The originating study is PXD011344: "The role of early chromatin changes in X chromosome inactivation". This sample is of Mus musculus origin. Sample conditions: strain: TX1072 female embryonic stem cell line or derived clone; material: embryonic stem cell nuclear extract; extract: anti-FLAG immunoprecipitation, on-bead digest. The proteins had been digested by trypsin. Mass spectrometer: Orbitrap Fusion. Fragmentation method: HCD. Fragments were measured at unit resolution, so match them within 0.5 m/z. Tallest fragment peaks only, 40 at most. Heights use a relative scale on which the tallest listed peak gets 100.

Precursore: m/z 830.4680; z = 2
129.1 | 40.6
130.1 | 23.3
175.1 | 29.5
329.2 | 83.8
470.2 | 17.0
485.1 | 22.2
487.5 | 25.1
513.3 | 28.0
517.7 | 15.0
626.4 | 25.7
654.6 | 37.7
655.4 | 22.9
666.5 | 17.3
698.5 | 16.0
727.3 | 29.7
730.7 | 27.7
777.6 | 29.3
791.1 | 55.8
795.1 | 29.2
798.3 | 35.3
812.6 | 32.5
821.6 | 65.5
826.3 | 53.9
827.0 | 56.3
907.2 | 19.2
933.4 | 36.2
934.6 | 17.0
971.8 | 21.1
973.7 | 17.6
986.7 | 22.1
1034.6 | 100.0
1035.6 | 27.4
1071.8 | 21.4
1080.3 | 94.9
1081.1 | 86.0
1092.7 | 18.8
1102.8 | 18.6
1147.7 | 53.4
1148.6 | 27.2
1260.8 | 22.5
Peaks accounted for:
m/z 175.1: y1
m/z 329.2: b3
m/z 513.3: b5
m/z 517.7: y9 2+
m/z 626.4: b6
m/z 666.5: y12 2+
m/z 795.1: y14 2+
m/z 821.6: precursor-H2O 2+
m/z 933.4: y8
m/z 934.6: y8 isotope
m/z 1034.6: y9
m/z 1035.6: y9 isotope
m/z 1147.7: y10
m/z 1148.6: y10 isotope
m/z 1260.8: y11
Candidate peptides:
1. AKEALITASETLKER (99%)
Formula: C71H126N20O25
Theoretical neutral mass: 1658.9203 Da
Intensity explained: 41%
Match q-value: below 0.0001
Precursor neutral mass: 1658.921 Da
Stretches of unproven order: K2-E3, A8-E14